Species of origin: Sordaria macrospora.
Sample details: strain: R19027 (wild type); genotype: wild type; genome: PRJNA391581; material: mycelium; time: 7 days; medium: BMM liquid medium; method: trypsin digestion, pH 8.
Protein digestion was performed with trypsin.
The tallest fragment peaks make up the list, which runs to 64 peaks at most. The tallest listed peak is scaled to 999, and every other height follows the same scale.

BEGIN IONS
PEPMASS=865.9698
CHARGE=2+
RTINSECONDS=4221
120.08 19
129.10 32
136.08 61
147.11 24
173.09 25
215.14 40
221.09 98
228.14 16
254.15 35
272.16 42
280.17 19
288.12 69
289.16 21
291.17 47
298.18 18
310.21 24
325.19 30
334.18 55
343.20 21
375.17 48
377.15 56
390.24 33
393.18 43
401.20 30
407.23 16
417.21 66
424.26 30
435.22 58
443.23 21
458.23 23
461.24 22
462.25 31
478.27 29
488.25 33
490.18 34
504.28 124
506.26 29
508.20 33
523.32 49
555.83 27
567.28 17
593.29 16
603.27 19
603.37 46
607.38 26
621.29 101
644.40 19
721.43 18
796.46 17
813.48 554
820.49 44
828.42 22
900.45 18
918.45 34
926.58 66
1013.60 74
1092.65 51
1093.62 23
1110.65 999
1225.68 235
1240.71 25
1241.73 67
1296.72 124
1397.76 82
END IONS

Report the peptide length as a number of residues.
The peptide has 17 residues.

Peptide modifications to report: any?
No, none.

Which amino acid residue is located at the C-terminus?
K, lysine.

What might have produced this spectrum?
YGITADPSLPLVNVGSK, probability 0.99

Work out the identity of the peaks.
129.10 (y1-H2O), 136.08 (imm. Y), 147.11 (y1), 173.09 (internal TA), 215.14 (internal IT), 221.09 (b2), 254.15 (internal GIT-H2O), 272.16 (internal GIT), 280.17 (internal PSL-H2O), 288.12 (internal TAD), 291.17 (y3), 298.18 (internal PSL), 310.21 (internal PLV), 334.18 (b3), 343.20 (internal GITA), 390.24 (y4), 401.20 (internal ITAD), 407.23 (a4), 417.21 (b4-H2O), 424.26 (internal PLVN), 435.22 (b4), 478.27 (a5), 488.25 (b5-H2O), 504.28 (y5), 506.26 (b5), 523.32 (internal PLVNV), 555.83 (y11^2), 593.29 (a6), 607.38 (internal PSLPLV), 621.29 (b6), 796.46 (y8-NH3), 813.48 (y8), 900.45 (b9-H2O), 918.45 (b9), 1013.60 (y10), 1092.65 (y11-H2O), 1093.62 (y11-NH3), 1110.65 (y11), 1225.68 (y12), 1296.72 (y13), 1397.76 (y14)

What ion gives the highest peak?
At m/z 1110.65: y11, corresponding to the last 11 residues (PSLPLVNVGSK), charge 1+.

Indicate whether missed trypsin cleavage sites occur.
No missed cleavages.

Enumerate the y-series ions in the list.
y1, y3, y4, y5, y8, y10, y11, y12, y13 and y14.